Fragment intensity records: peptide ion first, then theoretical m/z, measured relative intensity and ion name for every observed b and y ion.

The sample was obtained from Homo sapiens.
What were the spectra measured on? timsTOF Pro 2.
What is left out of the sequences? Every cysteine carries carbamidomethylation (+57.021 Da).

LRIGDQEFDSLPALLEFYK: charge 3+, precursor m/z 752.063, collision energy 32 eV
310.1761: 45 (y2)
383.2765: 11 (b3)
457.2445: 10 (y3)
480.2509: 24 (b8++)
490.7762: 85 (y8++)
537.7643: 100 (b9++)
555.3250: 22 (b5)
581.2804: 96 (b10++)
586.2872: 45 (y4)
637.8224: 39 (b11++)
683.3835: 39 (b6)
699.3712: 30 (y5)
812.4261: 26 (b7)
812.4553: 21 (y6)
883.4924: 9 (y7)
959.4945: 10 (b8)
980.5452: 71 (y8)
1161.5535: 30 (b10)
1180.6613: 18 (y10)
1274.6376: 45 (b11)
1295.6882: 11 (y11)
1442.7274: 38 (b13)

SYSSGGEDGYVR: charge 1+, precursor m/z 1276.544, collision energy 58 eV
494.2722: 100 (y4)
609.2991: 16 (y5)
795.3632: 36 (y7)
939.4166: 37 (y9)
1102.4324: 15 (b11)

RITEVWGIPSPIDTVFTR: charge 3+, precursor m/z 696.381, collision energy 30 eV
270.1924: 7 (b2)
393.2189: 25 (b6++)
421.7296: 16 (b7++)
423.2350: 19 (y3)
474.7611: 74 (y8++)
478.2716: 69 (b8++)
500.2827: 21 (b4)
518.2771: 45 (y9++)
522.3035: 19 (y4)
566.8035: 100 (y10++)
599.3511: 7 (b5)
623.3455: 7 (y11++)
623.3511: 15 (y5)
675.3824: 41 (b12++)
738.3781: 23 (y6)
785.4305: 41 (b6)
842.4519: 23 (b7)
851.4622: 24 (y7)
948.5149: 28 (y8)
955.5359: 29 (b8)
1035.5470: 6 (y9)
1132.5997: 57 (y10)
1139.6207: 6 (b10)

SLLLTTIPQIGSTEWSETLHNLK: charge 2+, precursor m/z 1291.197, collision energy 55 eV
314.2074: 46 (b3)
427.2915: 100 (b4)
528.3392: 72 (b5)
629.3868: 26 (b6)
742.4709: 50 (b7)
1080.6664: 22 (b10)